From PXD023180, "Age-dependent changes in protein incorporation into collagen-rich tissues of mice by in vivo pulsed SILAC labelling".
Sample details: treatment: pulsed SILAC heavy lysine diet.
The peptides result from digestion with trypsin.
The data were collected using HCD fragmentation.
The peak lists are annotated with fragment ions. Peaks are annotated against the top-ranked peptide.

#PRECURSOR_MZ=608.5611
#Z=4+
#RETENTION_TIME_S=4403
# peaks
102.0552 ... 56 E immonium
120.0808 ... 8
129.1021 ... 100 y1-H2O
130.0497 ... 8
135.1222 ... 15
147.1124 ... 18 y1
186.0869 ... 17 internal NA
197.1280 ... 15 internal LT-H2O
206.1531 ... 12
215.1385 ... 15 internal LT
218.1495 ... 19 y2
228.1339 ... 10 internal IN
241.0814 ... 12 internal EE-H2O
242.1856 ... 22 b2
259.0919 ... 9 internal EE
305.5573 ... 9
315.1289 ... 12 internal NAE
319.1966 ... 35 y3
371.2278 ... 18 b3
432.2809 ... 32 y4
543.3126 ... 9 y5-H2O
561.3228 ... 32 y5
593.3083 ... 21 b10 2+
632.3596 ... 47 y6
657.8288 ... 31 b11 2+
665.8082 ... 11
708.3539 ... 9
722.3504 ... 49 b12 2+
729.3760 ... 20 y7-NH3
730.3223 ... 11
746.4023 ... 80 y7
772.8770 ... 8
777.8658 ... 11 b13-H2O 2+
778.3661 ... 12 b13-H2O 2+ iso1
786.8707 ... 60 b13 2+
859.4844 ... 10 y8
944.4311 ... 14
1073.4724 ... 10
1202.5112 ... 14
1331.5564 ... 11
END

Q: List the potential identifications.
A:
#1 IKELTERAEDEEEINAELTAK, probability 99%